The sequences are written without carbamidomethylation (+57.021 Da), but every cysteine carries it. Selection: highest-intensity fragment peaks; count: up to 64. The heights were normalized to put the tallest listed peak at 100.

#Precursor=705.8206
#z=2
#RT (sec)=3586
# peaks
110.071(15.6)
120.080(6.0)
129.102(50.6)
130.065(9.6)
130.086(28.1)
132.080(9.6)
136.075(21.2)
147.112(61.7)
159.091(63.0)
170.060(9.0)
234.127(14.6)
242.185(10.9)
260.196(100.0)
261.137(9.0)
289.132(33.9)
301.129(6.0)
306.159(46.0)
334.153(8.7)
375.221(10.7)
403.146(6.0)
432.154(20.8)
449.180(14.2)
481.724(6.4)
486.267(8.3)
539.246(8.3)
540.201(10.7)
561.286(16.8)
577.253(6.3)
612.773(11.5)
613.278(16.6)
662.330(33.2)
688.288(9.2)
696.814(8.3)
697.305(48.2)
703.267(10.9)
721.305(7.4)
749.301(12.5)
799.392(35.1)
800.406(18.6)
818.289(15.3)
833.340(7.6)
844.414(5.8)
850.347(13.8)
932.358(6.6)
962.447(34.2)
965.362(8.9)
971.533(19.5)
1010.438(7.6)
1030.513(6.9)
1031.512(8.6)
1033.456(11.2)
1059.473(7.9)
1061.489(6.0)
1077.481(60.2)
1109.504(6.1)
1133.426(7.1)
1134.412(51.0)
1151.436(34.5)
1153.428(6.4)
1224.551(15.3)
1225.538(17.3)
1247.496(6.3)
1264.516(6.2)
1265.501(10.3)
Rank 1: WFDYHTGEDIK
Confidence in the match: very strong
Formula: C66H87N15O20; Precursor mass error: +1.0 ppm; Bonds covered: 9 of 10; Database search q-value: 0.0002; Precursor neutral mass: 1409.627 Da
Annotation: y1 147.112; y2 260.196; y3 375.221; y5 561.286; y6 662.330; y7 799.392; y8 962.447; y8^2 481.724; y9 1077.481; y9^2 539.246; y10 1224.551; y10^2 612.773; b2 334.153; b3 449.180; b5 749.301; b6 850.347; b9 1151.436; b10 1264.516; y1-H2O 129.102; y1-NH3 130.086; y2-H2O 242.185; y9-H2O 1059.473; b9-H2O 1133.426; a2 306.159; a5 721.305; precursor-H2O^2 696.814; precursor-NH3^2 697.305; int YH 301.129; int TGED 403.146; immonium H 110.071; immonium F 120.080; immonium Y 136.075; immonium W 159.091; y10^2 isotope 613.278

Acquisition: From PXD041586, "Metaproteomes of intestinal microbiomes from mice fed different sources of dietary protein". Fecal pellets bead-beaten in SDT buffer, FASP with trypsin digestion; 600 ng peptides on 75 cm C18 EASY-Spray column, 140-min gradient, Q Exactive HF data-dependent acquisition; spectral counting. Sample details: strain: C57BL/6J; material: feces; treatment: 20% casein protein diet. Enzyme: trypsin. MS instrument: Q Exactive HF | fragmentation: HCD.